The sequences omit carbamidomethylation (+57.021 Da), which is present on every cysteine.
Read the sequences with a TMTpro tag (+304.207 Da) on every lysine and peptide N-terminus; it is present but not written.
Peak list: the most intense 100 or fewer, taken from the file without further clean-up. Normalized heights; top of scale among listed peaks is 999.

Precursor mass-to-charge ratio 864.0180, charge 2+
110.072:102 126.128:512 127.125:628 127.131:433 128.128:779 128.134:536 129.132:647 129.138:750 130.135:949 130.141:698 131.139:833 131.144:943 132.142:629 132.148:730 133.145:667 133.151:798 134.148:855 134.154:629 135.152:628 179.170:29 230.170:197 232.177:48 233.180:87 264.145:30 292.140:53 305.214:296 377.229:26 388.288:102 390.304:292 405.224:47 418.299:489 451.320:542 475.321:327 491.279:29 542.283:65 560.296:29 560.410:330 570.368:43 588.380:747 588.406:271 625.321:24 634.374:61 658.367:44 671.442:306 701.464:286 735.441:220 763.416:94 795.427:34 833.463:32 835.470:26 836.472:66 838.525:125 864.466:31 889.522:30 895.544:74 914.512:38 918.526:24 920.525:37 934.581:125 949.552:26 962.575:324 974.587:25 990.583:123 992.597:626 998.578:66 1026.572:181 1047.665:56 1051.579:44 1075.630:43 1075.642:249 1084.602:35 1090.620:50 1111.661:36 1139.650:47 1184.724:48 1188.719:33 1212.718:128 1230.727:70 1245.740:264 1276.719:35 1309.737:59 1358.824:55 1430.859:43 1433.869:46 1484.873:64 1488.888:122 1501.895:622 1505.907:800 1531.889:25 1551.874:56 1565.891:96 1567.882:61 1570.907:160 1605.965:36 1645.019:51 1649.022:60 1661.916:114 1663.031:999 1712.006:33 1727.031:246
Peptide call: IGIM[Oxidation]PGHIHK - very high, 99%
Formula: C66[13C]14H133N17[15N]4O18S; Precursor mass error: +0.3 ppm; Bonds covered: 9 of 9; Protein: Succinate--CoA ligase [ADP/GDP-forming] subunit alpha, mitochondrial (SUCLG1, P53597); Precursor neutral mass: 1726.021 Da
Fragment annotation:
m/z 110.07: immonium H
m/z 126.13: reporter
m/z 127.13: reporter
m/z 127.13: reporter
m/z 128.13: reporter
m/z 128.13: reporter
m/z 129.13: reporter
m/z 129.14: reporter
m/z 130.14: reporter
m/z 130.14: reporter
m/z 131.14: reporter
m/z 131.14: reporter
m/z 132.14: reporter
m/z 132.15: reporter
m/z 133.15: reporter
m/z 133.15: reporter
m/z 134.15: reporter
m/z 134.15: reporter
m/z 135.15: reporter
m/z 292.14: internal-PGH
m/z 305.21: intact tag
m/z 390.30: a1
m/z 405.22: internal-PGHI
m/z 418.30: b1
m/z 451.32: y1
m/z 475.32: b2
m/z 542.28: internal-PGHIH
m/z 560.41: a3
m/z 570.37: y2-H2O
m/z 588.38: y2
m/z 588.41: b3
m/z 671.44: b4-CH4SO
m/z 701.46: y3
m/z 735.44: b4
m/z 838.53: y4
m/z 889.52: b6
m/z 895.54: y5
m/z 962.58: b7-CH4SO
m/z 992.60: y6
m/z 998.58: a7
m/z 1026.57: b7
m/z 1075.63: y7-CH4SO
m/z 1111.66: a8
m/z 1139.65: b8
m/z 1188.72: y8-CH4SO
m/z 1212.72: b9-CH4SO
m/z 1245.74: y9-CH4SO
m/z 1276.72: b9
m/z 1309.74: y9
m/z 1727.03: precursor

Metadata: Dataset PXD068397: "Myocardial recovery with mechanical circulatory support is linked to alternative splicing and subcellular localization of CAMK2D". The sample was prepared from Homo sapiens. Proteins were cut into peptides with trypsin. MS/MS acquired on Q Exactive HF-X. Processing: isotope clusters collapsed and converted to charge 1; other peaks left as measured.